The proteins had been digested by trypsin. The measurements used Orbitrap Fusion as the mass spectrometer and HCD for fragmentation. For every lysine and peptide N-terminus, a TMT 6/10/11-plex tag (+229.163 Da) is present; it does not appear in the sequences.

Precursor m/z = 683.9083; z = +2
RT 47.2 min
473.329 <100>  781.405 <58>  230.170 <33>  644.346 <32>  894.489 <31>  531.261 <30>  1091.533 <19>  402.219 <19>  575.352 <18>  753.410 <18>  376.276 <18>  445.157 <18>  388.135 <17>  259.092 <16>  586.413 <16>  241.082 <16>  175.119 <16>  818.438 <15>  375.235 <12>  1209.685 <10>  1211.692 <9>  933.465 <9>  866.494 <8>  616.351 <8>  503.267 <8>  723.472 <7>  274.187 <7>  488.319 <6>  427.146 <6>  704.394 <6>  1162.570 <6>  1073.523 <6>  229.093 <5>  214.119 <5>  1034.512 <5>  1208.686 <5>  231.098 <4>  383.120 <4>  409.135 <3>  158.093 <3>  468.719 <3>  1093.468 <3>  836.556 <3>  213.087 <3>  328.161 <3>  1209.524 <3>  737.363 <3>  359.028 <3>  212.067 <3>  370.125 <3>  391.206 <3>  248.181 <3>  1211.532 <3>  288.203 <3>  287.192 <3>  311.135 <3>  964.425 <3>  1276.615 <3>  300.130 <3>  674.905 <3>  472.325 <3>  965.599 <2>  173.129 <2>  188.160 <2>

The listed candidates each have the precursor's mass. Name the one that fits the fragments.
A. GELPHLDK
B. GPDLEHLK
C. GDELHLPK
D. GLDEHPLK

C
b and y ions matched to peaks: 2 for A, 2 for B, 13 for C and 7 for D.

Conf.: confident, 99%
Assignments: 376.276 -> y1; 473.329 -> y2; 586.413 -> y3; 723.472 -> y4; 836.556 -> y5; 965.599 -> y6; 287.192 -> b1; 402.219 -> b2; 531.261 -> b3; 644.346 -> b4; 781.405 -> b5; 391.206 -> b5^2; 894.489 -> b6; 503.267 -> a3; 616.351 -> a4; 753.410 -> a5; 866.494 -> a6; 674.905 -> p-18^2; 230.170 -> cleaved tag